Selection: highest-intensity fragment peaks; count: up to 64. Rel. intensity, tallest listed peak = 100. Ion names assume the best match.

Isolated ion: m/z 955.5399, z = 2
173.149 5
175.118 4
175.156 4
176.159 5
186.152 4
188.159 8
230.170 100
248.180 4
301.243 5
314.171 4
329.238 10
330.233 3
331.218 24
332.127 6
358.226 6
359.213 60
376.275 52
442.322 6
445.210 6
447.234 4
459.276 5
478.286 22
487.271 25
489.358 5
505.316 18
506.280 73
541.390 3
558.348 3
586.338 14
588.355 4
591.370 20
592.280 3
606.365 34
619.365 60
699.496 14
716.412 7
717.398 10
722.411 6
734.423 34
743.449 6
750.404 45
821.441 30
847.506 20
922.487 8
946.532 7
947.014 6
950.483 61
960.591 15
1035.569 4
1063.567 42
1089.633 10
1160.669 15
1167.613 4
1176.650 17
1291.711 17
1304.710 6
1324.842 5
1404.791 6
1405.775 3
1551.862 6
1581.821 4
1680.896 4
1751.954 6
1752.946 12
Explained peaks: 230.170 -> intact tag | 314.171 -> AEL internal | 331.218 -> a1 | 332.127 -> MAE internal | 359.213 -> b1 | 376.275 -> y1 | 445.210 -> IMAE internal | 478.286 -> a2 | 505.316 -> y2 | 506.280 -> b2 | 588.355 -> y3-18 | 591.370 -> a3 | 606.365 -> y3 | 619.365 -> b3 | 716.412 -> y4-18 | 717.398 -> y4-17 | 722.411 -> a4 | 734.423 -> y4 | 750.404 -> b4 | 821.441 -> b5 | 847.506 -> y5 | 922.487 -> a6 | 946.532 -> precursor-18^2 | 950.483 -> b6 | 960.591 -> y6 | 1035.569 -> a7 | 1063.567 -> b7 | 1089.633 -> y7 | 1160.669 -> y8 | 1176.650 -> b8 | 1291.711 -> y9 | 1304.710 -> b9 | 1404.791 -> y10 | 1551.862 -> y11
Leading candidate: (tmt)-EFIMAELIQTEK(tmt) (confidence 0.65); (tmt)-EFIMAELLQTEK(tmt) (confidence 0.35)

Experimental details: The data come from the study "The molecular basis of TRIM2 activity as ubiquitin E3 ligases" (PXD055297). The study's record names Homo sapiens and Mus musculus. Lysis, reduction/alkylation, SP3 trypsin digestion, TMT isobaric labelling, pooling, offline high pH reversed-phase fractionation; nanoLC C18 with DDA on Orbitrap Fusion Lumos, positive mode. Sample conditions: method: TMT isobaric labelling, high pH reversed-phase fractionation, nanoLC-MS/MS DDA; fraction: fraction 3. Digestion: trypsin. Fragmentation mode: HCD.